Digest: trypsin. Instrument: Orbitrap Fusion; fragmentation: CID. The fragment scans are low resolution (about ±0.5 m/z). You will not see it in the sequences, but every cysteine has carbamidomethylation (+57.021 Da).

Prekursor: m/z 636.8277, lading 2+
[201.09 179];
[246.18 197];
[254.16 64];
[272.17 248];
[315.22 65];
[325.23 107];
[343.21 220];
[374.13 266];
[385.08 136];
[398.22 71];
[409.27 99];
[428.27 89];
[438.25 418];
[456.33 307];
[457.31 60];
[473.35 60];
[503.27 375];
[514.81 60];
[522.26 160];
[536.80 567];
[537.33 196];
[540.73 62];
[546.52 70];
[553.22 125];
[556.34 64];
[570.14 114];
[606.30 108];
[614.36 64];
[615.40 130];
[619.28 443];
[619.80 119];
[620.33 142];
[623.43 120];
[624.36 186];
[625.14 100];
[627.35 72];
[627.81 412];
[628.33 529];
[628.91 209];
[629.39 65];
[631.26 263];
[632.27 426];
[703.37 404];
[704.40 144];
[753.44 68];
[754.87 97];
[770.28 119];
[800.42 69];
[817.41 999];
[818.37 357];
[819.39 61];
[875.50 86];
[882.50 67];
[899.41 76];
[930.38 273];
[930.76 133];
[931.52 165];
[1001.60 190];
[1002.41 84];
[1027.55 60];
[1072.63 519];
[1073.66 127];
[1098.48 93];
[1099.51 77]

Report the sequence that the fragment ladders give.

Precursor m/z = 636.8277, charge = 2+, neutral mass = 1271.641 Da.

y series, C-terminal end first, starting from the mass of water plus a proton (19.018):
y2 246.18: +227.16 = perhaps A + R, or K/Q + V, or L/I + N (order unknown)
y3 374.13: +127.95 = K/Q
y4 503.27: +129.14 = E
y5 632.27: +129.00 = E
y6 703.37: +71.10 = A
y7 817.41: +114.04 = N
y8 930.38: +112.97 = L/I
y9 1001.60: +71.22 = A
y10 1072.63: +71.03 = A
Between the last y ion and the whole peptide (MH+): 200.02 = perhaps A + E, or L/I + S, or T + V (order unknown)

With a proton (1.007) as the starting point, the b ladder from the N-terminus reads:
b2 201.09: +200.08 = perhaps A + E, or L/I + S, or T + V (order unknown)
b3 272.17: +71.08 = A
b4 343.21: +71.04 = A
b5 456.33: +113.12 = L/I
b? 770.28: +313.95 = perhaps K/Q + W (order unknown)
b? 899.41: +129.13 = E
b? 1027.55: +128.14 = K/Q
b? 1098.48: +70.93 = A
The gap from the last b ion to the whole peptide (MH+, less water) is 156.16, which corresponds to R

These singly charged ions give only part of the sequence: [gap 200.08]AALNAEE(K/Q)AR. L stands for leucine or isoleucine, which have the same mass.

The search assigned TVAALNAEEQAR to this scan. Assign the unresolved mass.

200.08 Da is TV, whose residues add up to 200.116.
The peptide's calculated mass is 1271.647 Da.

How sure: confident
Peaks accounted for:
mz,ion
201.09,b2
246.18,y2
254.16,b3-H2O
272.17,b3
315.22,a4
325.23,b4-H2O
343.21,b4
374.13,y3
409.27,y7++
428.27,a5
438.25,b5-H2O
456.33,b5
457.31,b5 iso1
503.27,y4
536.80,y10++
553.22,b6-NH3
614.36,y5-H2O
623.43,b7-H2O
624.36,b7-NH3
627.81,precursor-H2O++
632.27,y5
703.37,y6
704.40,y6 iso1
753.44,b8-NH3
770.28,b8
800.42,y7-NH3
817.41,y7
818.37,y7 iso1
882.50,b9-NH3
899.41,b9
930.38,y8
1001.60,y9
1002.41,y9 iso1
1027.55,b10
1072.63,y10
1073.66,y10 iso1
1098.48,b11
1099.51,b11 iso1